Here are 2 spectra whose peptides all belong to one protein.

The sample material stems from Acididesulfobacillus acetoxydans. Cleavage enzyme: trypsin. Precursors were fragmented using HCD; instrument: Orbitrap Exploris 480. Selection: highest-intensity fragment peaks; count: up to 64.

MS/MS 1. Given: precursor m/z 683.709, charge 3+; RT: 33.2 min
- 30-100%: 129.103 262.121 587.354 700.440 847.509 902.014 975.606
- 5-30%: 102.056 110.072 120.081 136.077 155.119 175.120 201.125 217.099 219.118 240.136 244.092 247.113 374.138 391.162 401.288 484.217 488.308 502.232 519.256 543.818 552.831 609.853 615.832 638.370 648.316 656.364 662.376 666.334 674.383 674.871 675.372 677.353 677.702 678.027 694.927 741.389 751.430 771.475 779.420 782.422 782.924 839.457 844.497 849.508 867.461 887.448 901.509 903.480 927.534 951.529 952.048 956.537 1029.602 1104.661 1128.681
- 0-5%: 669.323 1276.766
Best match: M(+15.99)VDADILFVKQVEEKIR [near certain, 99%]
Interpreted peaks: 102.06: immonium E, 120.08: immonium F, 175.12: y1, 219.12: a2, 247.11: b2, 638.37: y10++, 656.36: y5-H2O, 662.38: p-CH4SO+++, 674.38: y5, 677.70: p-H2O+++, 678.03: p-NH3+++, 694.93: y11++, 844.50: y14++, 901.51: y7, 902.01: y15++, 951.53: y16++, 1029.60: y8, 1128.68: y9
Probably co-isolated: FNEKFLGELLR (2+), giving 262.12: b2, 391.16: b3, 401.29: y3, 519.26: b4, 587.35: y5, 700.44: y6, 847.51: y7, 975.61: y8

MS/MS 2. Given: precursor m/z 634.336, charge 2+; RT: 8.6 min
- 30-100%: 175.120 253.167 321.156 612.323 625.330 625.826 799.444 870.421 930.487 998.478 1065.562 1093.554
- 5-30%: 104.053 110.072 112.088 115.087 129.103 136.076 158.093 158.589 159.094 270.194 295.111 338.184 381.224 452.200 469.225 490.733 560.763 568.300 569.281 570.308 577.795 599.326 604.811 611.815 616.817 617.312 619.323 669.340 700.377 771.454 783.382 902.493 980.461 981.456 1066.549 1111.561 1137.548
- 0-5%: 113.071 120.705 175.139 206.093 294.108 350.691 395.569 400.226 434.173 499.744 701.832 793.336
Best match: IRQSNTVMYR [near certain, 99%]
Interpreted peaks: 104.05: immonium M, 112.09: immonium R-NH3, 136.08: immonium Y, 158.09: y1-NH3, 175.12: y1, 253.17: b2-NH3, 270.19: b2, 295.11: int. MY, 321.16: y2-NH3, 338.18: y2, 350.69: b6++, 381.22: b3-NH3, 400.23: b7++, 452.20: y3-NH3, 469.23: y3, 490.73: y8-H2O++, 499.74: y8++, 568.30: y4, 569.28: y9-NH3++, 577.80: y9++, 599.33: b5, 625.33: p-H2O++, 625.83: p-NH3++, 669.34: y5, 700.38: b6, 771.45: a7, 783.38: y6, 799.44: b7, 870.42: y7, 902.49: a8, 930.49: b8, 980.46: y8-H2O, 981.46: y8-NH3, 998.48: y8, 1065.56: a9, 1093.55: b9, 1137.55: y9-NH3

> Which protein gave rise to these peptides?
MarR-type HTH domain protein (DEACI_0139, A0A8S0VVH8).

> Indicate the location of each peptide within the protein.
MVDADILFVKQVEEKIR (1-17), IRQSNTVMYR (16-25).

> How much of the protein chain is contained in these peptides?
25 out of 154 residues (16%).